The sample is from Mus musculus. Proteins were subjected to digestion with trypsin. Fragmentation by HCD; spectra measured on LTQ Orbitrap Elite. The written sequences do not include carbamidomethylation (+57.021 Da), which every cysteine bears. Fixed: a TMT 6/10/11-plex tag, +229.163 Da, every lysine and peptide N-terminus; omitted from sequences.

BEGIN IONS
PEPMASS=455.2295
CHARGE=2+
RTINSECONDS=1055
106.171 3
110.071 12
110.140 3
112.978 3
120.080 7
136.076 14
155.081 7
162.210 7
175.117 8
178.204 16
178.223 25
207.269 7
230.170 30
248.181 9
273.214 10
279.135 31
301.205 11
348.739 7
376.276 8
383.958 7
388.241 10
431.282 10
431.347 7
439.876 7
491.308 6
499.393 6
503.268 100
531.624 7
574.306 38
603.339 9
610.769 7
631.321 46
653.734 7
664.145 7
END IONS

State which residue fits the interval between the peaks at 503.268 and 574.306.
Gap 71.038: alanine (A), residue mass 71.037.

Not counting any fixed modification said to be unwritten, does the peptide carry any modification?
None.

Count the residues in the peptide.
7 residues in total.

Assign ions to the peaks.
mz,ion
503.268,b3
631.321,b5
574.306,b4
279.135,y2
230.170,intact tag
136.076,immonium Y
301.205,b1
273.214,a1
388.241,b2
155.081,internal GP

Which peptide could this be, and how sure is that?
ASDAGPY
Assignment confidence: good, 90%

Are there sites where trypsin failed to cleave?
No, none.

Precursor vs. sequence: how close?
The theoretical m/z is 455.2294, which gives an error of +0.2 ppm.

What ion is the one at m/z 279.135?
The identity of the m/z 279.135 peak is y2: the last 2 residues (PY), charge 1+.

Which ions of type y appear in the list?
y2.